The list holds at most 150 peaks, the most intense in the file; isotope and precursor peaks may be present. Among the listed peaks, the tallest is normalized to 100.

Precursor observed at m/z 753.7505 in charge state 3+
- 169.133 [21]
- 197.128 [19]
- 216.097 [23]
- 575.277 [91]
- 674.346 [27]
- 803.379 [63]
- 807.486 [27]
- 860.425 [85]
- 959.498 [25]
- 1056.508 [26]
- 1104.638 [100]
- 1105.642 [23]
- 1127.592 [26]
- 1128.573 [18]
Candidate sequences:
1) RADAGGGAFPVGVPVTHTIPALR - tentative
Marked peaks: 807.486: y7, 1104.638: y10, 803.379: b9, 1056.508: b12, 1105.642: y10 M+1

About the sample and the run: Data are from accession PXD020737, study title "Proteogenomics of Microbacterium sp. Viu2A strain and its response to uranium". Sampled organism(s): Microbacterium sp. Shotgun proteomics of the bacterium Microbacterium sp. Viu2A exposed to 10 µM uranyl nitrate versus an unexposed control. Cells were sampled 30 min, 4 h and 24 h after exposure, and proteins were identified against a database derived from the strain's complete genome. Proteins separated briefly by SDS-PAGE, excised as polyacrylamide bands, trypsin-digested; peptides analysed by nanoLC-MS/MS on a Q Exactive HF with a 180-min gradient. Sample conditions: strain: Viu2A. The protein sample was treated with trypsin for digestion. Spectra from Q Exactive HF.